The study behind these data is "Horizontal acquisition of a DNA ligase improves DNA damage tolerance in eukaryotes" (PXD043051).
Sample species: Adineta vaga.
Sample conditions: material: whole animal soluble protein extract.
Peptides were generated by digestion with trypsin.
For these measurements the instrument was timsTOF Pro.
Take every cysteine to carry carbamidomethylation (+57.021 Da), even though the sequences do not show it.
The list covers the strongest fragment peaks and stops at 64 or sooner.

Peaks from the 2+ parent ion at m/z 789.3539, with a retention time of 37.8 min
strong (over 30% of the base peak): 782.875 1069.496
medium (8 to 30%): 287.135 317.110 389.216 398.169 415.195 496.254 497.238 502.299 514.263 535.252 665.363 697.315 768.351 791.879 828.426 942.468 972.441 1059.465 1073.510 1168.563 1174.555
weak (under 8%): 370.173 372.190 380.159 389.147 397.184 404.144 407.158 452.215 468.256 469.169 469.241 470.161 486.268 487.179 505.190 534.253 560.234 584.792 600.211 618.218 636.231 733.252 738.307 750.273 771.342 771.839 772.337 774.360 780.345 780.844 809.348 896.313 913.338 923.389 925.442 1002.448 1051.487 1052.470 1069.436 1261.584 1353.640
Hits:
#1 SGGDSTMNYYLNQK (99%)
Elemental formula: C66H100N18O25S
Share of listed intensity explained: 32%
Backbone bonds with an ion: 8 of 13
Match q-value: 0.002
Residues the ladder does not order: S1-D4, N12-K14
Peak assignments: 389.216 y_3 +NQK, 502.299 y_4 +L, 665.363 y_5 +Y, 828.426 y_6 +Y, 942.468 y_7 +N, 1073.510 y_8 +M, 1174.555 y_9 +T, 1261.584 y_10 +S, 317.110 b_4, 404.144 b_5 +S, 505.190 b_6 +T, 636.231 b_7 +M, 750.273 b_8 +N, 913.338 b_9 +Y, 372.190 y_3-NH3, 925.442 y_7-NH3, 487.179 b_6-H2O, 618.218 b_7-H2O, 733.252 b_8-NH3, 896.313 b_9-NH3, 780.345 prec-H2O²⁺, 780.844 prec-NH3²⁺